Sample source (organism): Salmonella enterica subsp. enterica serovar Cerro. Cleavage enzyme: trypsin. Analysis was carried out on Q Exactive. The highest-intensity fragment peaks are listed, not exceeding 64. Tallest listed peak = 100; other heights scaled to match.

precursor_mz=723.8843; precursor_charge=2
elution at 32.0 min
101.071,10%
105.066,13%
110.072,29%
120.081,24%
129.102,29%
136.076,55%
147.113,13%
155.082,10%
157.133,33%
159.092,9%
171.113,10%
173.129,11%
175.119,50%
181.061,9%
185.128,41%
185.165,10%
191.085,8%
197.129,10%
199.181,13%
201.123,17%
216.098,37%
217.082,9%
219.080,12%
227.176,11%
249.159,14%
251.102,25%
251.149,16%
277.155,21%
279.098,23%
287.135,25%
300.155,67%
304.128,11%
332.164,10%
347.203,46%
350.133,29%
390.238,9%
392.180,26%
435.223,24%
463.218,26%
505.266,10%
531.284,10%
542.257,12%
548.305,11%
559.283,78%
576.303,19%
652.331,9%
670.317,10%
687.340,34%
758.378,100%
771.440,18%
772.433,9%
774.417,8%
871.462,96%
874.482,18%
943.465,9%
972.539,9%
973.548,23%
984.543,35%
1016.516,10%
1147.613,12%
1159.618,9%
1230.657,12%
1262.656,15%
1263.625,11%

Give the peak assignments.
y1 175.12 | y3 347.20 | y5 559.28 | y6 687.34 | y7 758.38 | y8 871.46 | y9 984.54 | y10 1147.61 | b2 185.13 | b3 300.16 | b4 463.22 | b5 576.30 | y5-NH3 542.26 | y6-NH3 670.32 | a2 157.13 | a4 435.22 | a5 548.31 | int(LL-CO) 199.18 | int(DT) 217.08 | int(LL) 227.18 | int(YL-CO) 249.16 | int(DY-CO) 251.10 | int(YL) 277.16 | int(DY) 279.10 | int(ADY) 350.13 | int(YLL) 390.24 | int(DYL) 392.18 | int(DYLL) 505.27 | immonium Q 101.07 | immonium Y 136.08

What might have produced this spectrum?
#1 LADYLLAQPDTAR [99%]

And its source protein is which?
MurR/RpiR family transcriptional regulator (A6E75_03685, A0A2T9QCT2), residues 21 to 33 (shared; other genes: 4).

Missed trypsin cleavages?
None were missed.